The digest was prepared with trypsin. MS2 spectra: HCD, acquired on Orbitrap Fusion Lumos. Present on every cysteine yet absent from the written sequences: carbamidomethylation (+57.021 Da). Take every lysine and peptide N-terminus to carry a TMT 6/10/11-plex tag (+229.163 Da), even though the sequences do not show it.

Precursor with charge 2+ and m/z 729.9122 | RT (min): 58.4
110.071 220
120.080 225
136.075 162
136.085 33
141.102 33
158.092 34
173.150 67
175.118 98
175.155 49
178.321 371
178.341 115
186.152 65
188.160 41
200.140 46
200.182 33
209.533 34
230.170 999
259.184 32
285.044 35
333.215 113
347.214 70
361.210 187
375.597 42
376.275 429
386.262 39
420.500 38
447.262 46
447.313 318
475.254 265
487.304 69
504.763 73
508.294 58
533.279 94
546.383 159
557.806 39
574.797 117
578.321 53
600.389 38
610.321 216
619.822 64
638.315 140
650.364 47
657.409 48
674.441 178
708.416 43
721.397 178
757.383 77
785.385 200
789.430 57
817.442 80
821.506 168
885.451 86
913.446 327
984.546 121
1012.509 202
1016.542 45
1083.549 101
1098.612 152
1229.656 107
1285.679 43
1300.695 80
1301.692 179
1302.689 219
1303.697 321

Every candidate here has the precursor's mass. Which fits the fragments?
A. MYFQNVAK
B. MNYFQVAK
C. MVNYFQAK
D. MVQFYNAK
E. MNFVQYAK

MNYFQVAK, option B. Count the b and y ions that match: 8 for A, 13 for B, 6 for C, 6 for D and 8 for E.

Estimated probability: 0.99
Labelled peaks:
y1: 376.275
y2: 447.313
y3: 546.383
y4: 674.441
y5: 821.506
y7: 1098.612
b1: 361.210
b2: 475.254
b3: 638.315
b4: 785.385
b5: 913.446
b6: 1012.509
b7: 1083.549
y4-NH3: 657.409
a1: 333.215
a2: 447.262
a3: 610.321
a5: 885.451
parent-NH3^2: 721.397
immonium F: 120.080
immonium Y: 136.075
cleaved tag: 230.170